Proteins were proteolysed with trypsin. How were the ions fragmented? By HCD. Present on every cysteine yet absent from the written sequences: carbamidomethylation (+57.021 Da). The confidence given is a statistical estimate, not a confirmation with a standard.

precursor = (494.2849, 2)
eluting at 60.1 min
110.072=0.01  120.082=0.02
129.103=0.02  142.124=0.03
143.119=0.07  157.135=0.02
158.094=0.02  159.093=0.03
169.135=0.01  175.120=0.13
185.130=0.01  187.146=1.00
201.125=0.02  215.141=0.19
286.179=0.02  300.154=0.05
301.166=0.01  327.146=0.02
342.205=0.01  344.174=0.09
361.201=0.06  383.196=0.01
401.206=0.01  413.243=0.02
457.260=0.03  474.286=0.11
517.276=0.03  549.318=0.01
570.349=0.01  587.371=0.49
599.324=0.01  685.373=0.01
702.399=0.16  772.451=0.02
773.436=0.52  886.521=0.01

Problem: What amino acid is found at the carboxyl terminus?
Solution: R, that is, arginine.

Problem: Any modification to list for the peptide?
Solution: The answer is yes: deamidation on N4.

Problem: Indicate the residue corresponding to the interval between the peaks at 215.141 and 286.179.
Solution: They sit 71.038 apart, and that matches alanine (A) (residue mass 71.037).

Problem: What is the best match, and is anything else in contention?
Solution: {"TLAN[Deamidated]ILWR": "90%"}

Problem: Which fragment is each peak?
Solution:
- 175.120: y1+
- 361.201: y2+
- 474.286: y3+
- 587.371: y4+
- 702.399: y5+
- 773.436: y6+
- 886.521: y7+
- 215.141: b2+
- 286.179: b3+
- 401.206: b4+
- 158.094: y1-NH3+
- 344.174: y2-NH3+
- 457.260: y3-NH3+
- 570.349: y4-NH3+
- 685.373: y5-NH3+
- 383.196: b4-H2O+
- 187.146: a2+
- 157.135: LA-CO internal
- 185.130: LA internal
- 342.205: N[Deamidated]IL internal
- 413.243: LAN[Deamidated]I internal
- 159.093: immonium W

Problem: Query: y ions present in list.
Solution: y1, y2, y3, y4, y5, y6 and y7.